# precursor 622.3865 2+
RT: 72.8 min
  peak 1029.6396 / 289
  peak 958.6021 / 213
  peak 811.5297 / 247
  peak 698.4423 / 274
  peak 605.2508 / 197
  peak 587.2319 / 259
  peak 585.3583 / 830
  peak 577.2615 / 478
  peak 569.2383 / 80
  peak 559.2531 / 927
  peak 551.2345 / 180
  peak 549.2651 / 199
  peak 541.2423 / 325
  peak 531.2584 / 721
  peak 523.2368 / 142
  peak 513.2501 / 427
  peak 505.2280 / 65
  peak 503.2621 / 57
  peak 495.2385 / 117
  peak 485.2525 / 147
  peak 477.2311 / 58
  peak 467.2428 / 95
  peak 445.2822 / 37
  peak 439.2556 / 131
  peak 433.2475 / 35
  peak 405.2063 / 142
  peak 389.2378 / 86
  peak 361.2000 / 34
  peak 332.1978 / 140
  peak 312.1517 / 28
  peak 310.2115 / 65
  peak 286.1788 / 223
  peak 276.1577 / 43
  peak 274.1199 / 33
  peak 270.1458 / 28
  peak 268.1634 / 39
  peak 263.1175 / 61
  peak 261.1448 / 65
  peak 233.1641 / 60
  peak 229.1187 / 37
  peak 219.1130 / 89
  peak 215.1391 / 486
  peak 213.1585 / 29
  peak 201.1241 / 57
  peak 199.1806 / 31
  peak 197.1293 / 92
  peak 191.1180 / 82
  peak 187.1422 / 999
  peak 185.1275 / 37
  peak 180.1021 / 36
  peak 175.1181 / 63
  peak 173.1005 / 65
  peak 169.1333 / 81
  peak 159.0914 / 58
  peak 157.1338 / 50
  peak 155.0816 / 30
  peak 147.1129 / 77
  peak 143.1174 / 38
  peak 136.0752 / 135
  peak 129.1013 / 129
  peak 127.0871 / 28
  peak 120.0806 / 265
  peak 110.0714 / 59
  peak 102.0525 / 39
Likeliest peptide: TLAFLIPVIEK
Certainty: 50%
Alternative assignments: TLAFLIPVLEK, probability 50%
Annotation for the first candidate:
120.08 → imm(F)
129.10 → y_1-18
147.11 → y_1
187.14 → a_2
197.13 → b_2-18
215.14 → b_2
268.16 → b_3-18
276.16 → y_2
286.18 → b_3
310.21 → internal IPV
332.20 → internal LAF
389.24 → y_3
433.25 → b_4
439.26 → internal PVIE
445.28 → internal LAFL
585.36 → y_5
698.44 → y_6
811.53 → y_7
958.60 → y_8
1029.64 → y_9

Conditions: Peptides were produced with trypsin as the protease.